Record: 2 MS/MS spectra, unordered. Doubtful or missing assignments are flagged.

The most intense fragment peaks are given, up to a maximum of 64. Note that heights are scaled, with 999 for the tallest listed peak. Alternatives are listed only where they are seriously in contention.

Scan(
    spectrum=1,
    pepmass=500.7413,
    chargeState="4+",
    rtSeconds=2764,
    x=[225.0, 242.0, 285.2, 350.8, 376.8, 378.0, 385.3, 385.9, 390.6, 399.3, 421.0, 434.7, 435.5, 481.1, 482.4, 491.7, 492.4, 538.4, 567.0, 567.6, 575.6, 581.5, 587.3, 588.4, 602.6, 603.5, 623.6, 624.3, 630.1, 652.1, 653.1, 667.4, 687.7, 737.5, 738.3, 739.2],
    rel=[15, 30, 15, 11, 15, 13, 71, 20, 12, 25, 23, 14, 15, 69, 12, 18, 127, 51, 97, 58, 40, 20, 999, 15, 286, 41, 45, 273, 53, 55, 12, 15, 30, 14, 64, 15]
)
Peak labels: 538.4 y8^2; 567.0 y9^2; 602.6 y10^2; 652.1 y11^2; 587.3 y14^3; 242.0 b2; 399.3 b6^2
Suggested sequence: LQFH[Carbamidomethyl]DVAGDIFHQQC[Carbamidomethyl]K (prob. 0.45) or LQFHD[Carbamidomethyl]VAGDIFHQQC[Carbamidomethyl]K (prob. 0.30) or [Carbamidomethyl]-LQFHDVAGDIFHQQC[Carbamidomethyl]K (prob. 0.10)
Source protein: Glucose-6-phosphate 1-dehydrogenase (G6PD, P11413)
Residues: 371-386
Measured neutral mass: 1998.936 Da

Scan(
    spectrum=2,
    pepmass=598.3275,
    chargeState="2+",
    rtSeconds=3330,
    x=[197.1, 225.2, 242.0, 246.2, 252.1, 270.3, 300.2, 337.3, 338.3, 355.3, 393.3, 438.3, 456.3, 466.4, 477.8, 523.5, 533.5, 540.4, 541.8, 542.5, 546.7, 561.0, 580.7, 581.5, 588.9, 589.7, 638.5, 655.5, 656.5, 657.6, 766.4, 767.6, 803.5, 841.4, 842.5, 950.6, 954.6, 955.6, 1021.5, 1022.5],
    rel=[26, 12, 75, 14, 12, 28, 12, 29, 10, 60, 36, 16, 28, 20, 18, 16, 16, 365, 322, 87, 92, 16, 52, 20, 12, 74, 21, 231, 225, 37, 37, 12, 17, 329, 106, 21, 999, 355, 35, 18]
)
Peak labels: 246.2 y2; 393.3 y3; 540.4 y4; 655.5 y5; 841.4 y6; 954.6 y7; 541.8 y8^2; 355.3 b3; 803.5 b6; 950.6 b7; 1021.5 b8; 225.2 b2-NH3; 337.3 b3-H2O; 638.5 b5-H2O; 842.5 y6 13C; 955.6 y7 13C; 1022.5 b8 13C
Suggested sequence: LKLE[Carbamidomethyl]DFFAR (prob. 0.45) or LKLED[Carbamidomethyl]FFAR (prob. 0.40)
Source protein: Glucose-6-phosphate 1-dehydrogenase (G6PD, P11413)
Residues: 96-104
Measured neutral mass: 1194.640 Da

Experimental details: The sample was sourced from Homo sapiens. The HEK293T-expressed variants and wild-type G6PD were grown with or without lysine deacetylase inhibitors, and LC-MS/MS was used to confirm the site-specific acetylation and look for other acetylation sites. The peptides result from digestion with trypsin. Spectra were acquired by CID fragmentation; the instrument was LTQ Orbitrap. Fragment m/z values are accurate only to about 0.5.